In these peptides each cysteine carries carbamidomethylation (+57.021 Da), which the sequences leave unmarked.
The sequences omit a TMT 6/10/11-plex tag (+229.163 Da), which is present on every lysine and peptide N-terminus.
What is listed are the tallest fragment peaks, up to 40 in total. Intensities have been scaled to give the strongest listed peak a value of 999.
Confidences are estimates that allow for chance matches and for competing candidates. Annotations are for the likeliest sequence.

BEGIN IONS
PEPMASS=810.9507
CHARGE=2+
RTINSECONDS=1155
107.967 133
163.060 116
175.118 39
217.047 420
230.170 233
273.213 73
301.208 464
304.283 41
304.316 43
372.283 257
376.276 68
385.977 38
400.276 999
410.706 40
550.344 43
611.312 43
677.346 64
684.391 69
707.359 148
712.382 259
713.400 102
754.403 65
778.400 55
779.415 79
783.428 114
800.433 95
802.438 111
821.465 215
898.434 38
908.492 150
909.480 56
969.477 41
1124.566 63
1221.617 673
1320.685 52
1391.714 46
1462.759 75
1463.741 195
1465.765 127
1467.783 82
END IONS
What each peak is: y_1 at 376.276, y_3 at 550.344, y_6 at 821.465, y_7 at 908.492, y_9 at 1124.566, y_10 at 1221.617, y_10++ at 611.312, y_11 at 1320.685, b_1 at 301.208, b_2 at 400.276, b_5 at 713.400, b_6 at 800.433, a_1 at 273.213, a_2 at 372.283, precursor-NH3++ at 802.438, whole tag at 230.170
Interpretation: AVPSESPSSSSK [0.99]
PTMs: only the fixed ones; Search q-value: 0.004; Measured neutral mass: 1619.887 Da; Residues the ladder does not order: S4-E5, P7-S9

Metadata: The sample was obtained from Rattus norvegicus. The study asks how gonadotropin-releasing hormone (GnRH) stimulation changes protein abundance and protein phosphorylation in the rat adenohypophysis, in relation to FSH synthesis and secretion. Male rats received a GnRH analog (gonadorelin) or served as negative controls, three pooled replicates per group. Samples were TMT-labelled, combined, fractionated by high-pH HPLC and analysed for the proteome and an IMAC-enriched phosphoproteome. Conditions of this sample: material: adenohypophysis; multiplexed conditions: negative control and GnRH (gonadorelin) treated. The protease here was trypsin. These are HCD spectra acquired on Q Exactive HF.